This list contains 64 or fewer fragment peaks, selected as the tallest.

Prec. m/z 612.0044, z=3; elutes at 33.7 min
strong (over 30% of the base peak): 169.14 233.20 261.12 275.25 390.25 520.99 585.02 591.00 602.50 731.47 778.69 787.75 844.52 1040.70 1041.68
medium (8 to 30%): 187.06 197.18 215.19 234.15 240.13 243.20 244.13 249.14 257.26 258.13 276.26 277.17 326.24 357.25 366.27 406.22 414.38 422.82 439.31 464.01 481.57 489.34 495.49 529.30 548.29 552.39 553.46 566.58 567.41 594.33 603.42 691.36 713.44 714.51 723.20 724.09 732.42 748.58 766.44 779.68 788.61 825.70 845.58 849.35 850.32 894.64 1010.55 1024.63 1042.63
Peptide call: M(ox)IEFEKPVIEIVDKK - near certain, 99%
Molecular formula: C84H140N18O25S | Calculated monoisotopic mass: 1832.9958 Da | Explained intensity: 55% | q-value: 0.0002 | Residues whose order the peaks leave open: M1-I2, E3-E5, P7-V8, V12-D13
Annotation:
275.25 → y2
489.34 → y4
602.50 → y5
731.47 → y6
366.27 → y6 2+
422.82 → y7 2+
1040.70 → y9
520.99 → y9 2+
585.02 → y10 2+
787.75 → y13 2+
261.12 → b2
552.39 → b9 2+
257.26 → y2-H2O
713.44 → y6-H2O
233.20 → a2
766.44 → a6
390.25 → y3 or b3
723.20 → y12 2+ or b12 2+
844.52 → y7 or b14 2+
603.42 → y5 isotope
732.42 → y6 isotope
1041.68 → y9 isotope

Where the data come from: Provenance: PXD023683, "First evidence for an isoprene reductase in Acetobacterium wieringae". Experimental condition: organism: enrichment culture (Acetobacterium wieringae and Comamonas sp.); material: cells; medium: H2/bicarbonate minimal medium; treatment: no isoprene; time: 10 days. Proteins were digested with trypsin. For these measurements the instrument was Orbitrap Fusion Lumos and fragmentation was done by HCD. Fragment tolerance: 0.5 m/z.